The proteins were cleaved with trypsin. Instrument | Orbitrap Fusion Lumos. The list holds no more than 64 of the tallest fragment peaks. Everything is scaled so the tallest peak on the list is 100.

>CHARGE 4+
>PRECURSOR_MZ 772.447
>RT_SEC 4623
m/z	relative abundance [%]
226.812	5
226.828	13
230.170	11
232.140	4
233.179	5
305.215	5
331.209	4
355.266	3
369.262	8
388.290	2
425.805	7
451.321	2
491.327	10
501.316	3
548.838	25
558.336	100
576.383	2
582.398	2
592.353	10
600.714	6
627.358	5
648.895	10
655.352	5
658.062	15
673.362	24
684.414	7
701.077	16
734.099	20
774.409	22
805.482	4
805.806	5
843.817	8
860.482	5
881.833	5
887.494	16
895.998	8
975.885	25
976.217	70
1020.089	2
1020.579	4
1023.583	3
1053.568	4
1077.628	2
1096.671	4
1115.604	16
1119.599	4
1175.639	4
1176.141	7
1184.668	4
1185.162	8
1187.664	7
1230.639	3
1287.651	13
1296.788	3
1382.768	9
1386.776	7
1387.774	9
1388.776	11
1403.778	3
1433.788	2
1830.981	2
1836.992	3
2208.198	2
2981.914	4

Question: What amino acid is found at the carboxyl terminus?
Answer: R, arginine.

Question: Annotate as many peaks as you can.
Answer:
- 232.140: y2+
- 305.215: intact tag
- 331.209: y3+
- 369.262: b1++
- 425.805: b2++
- 491.327: b3++
- 501.316: y5+
- 548.838: b4++
- 558.336: y6+
- 592.353: b5++
- 600.714: b8+++
- 648.895: b6++
- 658.062: b10+++
- 673.362: y7+
- 684.414: b7++
- 701.077: b11+++
- 734.099: b12+++
- 774.409: y8+
- 805.482: b14+++
- 843.817: b15+++
- 860.482: y14++
- 881.833: b17+++
- 887.494: y9+
- 895.998: y15++
- 1053.568: y18++
- 1096.671: b4+
- 1115.604: y11+
- 1175.639: y20++
- 1176.141: y20++ isotope
- 1230.639: y12+
- 1287.651: y13+
- 1296.788: b6+

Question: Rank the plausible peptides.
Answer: (+304.21)-K(+304.21)LMDSIAK(+304.21)GDEVLTN(+0.98)GGLVGR [99%]

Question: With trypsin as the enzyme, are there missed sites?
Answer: After K1 and K8; 2 in total.

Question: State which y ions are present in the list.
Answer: y2, y3, y5, y6, y7, y8, y9, y11, y12, y13, y14, y15, y18 and y20.